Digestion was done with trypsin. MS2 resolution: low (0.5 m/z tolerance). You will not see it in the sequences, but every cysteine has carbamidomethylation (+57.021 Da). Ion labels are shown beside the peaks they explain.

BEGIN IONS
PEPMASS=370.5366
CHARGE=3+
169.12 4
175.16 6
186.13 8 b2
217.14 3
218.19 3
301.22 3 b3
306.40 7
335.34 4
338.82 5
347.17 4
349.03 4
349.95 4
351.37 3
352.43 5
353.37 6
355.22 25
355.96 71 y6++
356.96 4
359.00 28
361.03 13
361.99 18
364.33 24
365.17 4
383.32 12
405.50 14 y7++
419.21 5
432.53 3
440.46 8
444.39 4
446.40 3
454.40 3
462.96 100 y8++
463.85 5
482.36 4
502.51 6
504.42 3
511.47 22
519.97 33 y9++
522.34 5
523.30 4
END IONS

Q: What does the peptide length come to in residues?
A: It contains 10 residues.

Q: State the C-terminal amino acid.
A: Residue: lysine (K).

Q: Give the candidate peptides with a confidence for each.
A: {"ANDVVHVIDK": "99%"}

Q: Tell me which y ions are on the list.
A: y6, y7, y8 and y9.

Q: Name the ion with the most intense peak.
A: What appears at m/z 462.96 is y8++, namely the last 8 residues (DVVHVIDK), charge 2+.